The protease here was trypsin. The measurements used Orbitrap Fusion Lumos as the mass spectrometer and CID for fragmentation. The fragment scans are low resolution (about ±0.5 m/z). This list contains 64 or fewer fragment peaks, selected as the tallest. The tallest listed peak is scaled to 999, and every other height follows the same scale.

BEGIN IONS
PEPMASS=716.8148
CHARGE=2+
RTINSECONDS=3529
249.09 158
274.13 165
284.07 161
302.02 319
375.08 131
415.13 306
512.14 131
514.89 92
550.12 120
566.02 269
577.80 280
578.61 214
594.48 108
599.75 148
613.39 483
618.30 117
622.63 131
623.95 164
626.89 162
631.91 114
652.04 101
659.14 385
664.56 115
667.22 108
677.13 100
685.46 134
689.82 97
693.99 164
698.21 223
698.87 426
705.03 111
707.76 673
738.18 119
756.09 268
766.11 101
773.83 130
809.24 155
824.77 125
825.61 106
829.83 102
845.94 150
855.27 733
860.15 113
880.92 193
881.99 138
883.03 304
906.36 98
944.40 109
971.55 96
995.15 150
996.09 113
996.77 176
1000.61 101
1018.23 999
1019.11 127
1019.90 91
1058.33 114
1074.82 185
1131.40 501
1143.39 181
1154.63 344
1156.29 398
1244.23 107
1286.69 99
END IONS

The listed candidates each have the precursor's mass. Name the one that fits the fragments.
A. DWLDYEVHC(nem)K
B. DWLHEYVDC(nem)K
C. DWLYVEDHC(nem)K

Option C: DWLYVEDHC(nem)K. b and y ions matched to peaks: 10 for A, 10 for B and 15 for C.

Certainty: very high, 99%
Fragment ions: 274.13 is a2, 284.07 is b2-H2O, 302.02 is b2, 375.08 is y2, 415.13 is b3, 512.14 is y3, 550.12 is a4, 659.14 is y9++ or b5-H2O, 677.13 is b5, 707.76 is precursor-H2O++, 738.18 is y5-H2O, 756.09 is y5, 855.27 is y6, 1018.23 is y7, 1019.11 is y7 M+1, 1058.33 is b8, 1131.40 is y8